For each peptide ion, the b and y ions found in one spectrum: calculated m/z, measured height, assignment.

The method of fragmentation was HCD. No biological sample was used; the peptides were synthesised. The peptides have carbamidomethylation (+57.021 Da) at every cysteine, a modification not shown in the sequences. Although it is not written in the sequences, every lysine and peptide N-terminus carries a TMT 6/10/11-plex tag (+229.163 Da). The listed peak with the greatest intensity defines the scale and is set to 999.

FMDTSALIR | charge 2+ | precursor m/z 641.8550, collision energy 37
175.119 949 y1
288.203 90 y2
377.239 290 b1
401.287 40 y3
472.324 50 y4
508.279 120 b2
559.356 70 y5
623.306 659 b3
660.404 999 y6
724.354 130 b4
775.431 160 y7
811.386 380 b5
882.423 939 b6
906.471 310 y8
995.507 549 b7

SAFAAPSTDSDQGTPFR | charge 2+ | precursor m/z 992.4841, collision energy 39
175.119 200 y1
317.202 470 b1
388.239 609 b2
419.240 190 y3
520.288 30 y4
535.308 819 b3
577.309 90 y5
606.345 999 b4
677.382 699 b5
705.368 999 y6
820.395 40 y7
861.467 30 b7
907.427 450 y8
1022.454 50 y9
1077.541 80 b9
1123.501 30 y10
1210.533 50 y11
1279.600 100 b11
1307.586 360 y12
1378.623 160 y13
1449.661 130 y14
1464.680 20 b13
1596.729 40 y15
1667.766 30 y16

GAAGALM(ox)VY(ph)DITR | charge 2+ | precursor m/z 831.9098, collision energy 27
175.119 549 y1
276.167 290 y2
287.192 200 b1
358.229 340 b2
389.251 999 y3
429.266 380 b3
486.287 150 b4
557.324 250 b5
670.409 360 b6
747.307 110 y5
817.444 210 b7
846.376 180 y6
916.512 100 b8
993.411 120 y7
1106.495 190 y8
1234.554 240 y10
1274.569 410 b10
1305.591 140 y11

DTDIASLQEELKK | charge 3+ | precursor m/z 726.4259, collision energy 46
345.197 210 b1
376.276 200 y1
423.812 20 y3^2
446.245 60 b2
488.334 20 y4^2
561.272 999 b3
674.356 270 b4
733.534 60 y2
745.393 230 b5
832.425 180 b6
846.618 30 y3
945.509 40 b7
975.660 20 y4
1073.568 30 b8
1104.703 20 y5
1202.610 20 b9
1232.761 10 y6
1331.653 20 b10

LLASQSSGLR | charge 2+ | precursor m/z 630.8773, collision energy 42
175.119 999 y1
288.203 50 y2
343.254 989 b1
345.224 110 y3
432.257 130 y4
456.338 529 b2
519.289 100 y5
527.375 440 b3
614.407 240 b4
647.347 60 y6
734.379 120 y7
742.466 130 b5
805.416 230 y8
829.498 80 b6
916.530 50 b7
918.500 280 y9
973.552 90 b8